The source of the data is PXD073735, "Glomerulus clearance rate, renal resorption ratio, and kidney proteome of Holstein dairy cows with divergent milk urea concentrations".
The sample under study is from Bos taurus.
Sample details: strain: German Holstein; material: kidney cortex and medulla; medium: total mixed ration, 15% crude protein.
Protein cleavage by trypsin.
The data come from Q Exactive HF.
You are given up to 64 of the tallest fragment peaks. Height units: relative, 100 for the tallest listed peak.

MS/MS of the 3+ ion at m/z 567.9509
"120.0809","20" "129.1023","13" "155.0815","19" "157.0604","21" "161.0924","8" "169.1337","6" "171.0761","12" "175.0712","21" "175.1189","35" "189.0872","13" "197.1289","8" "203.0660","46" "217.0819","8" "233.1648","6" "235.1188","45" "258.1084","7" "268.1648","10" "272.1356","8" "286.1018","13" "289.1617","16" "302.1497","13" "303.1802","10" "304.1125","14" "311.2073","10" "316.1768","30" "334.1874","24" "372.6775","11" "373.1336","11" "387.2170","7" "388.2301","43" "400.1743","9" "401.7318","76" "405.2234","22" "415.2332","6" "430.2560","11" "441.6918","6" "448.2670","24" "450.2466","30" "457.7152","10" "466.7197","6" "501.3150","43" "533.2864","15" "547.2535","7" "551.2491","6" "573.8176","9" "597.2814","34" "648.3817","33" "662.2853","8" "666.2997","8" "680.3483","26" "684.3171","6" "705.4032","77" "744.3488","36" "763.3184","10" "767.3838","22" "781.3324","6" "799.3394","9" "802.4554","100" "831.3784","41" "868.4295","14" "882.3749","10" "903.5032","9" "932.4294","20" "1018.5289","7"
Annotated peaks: 802.4554 [y7], 705.4032 [y6], 401.7318 [y7++], 235.1188 [b2], 388.2301 [y3], 501.3150 [y4], 175.1189 [y1], 648.3817 [y5], 316.1768 [b3-H2O], 334.1874 [b3], 405.2234 [b4], 120.0809 [imm F], 155.0815 [internal PG], 289.1617 [y2], 189.0872 [internal DT-CO], 302.1497 [internal PGF], 882.3749 [b8-H2O], 268.1648 [internal PVA], 573.8176 [y10++], 799.3394 [b7], 903.5032 [y8], 400.1743 [b7++], 662.2853 [internal PVAC[+47.9847]KD], 272.1356 [y2-NH3], 666.2997 [b6-H2O], 197.1289 [internal PV], 217.0819 [internal DT], 547.2535 [internal PVAC[+47.9847]K], 387.2170 [b4-H2O], 1018.5289 [y9], 169.1337 [internal PV-CO], 415.2332 [internal PGFI], 441.6918 [b8-H2O++], 781.3324 [b7-H2O], 684.3171 [b6]
Ranking:
* HPVAC[+47.9847]KDTPGFIVNR (highly likely)
Modified residues: trioxidation on C5 | Molecular formula: C73H116N22O23S | Monoisotopic mass: 1700.8304 Da | Mass error: +0.3 ppm | Matched intensity: 60% | Bond coverage: 13 of 14 | Measured neutral mass: 1700.831 Da | Stretches of unproven order: H1-P2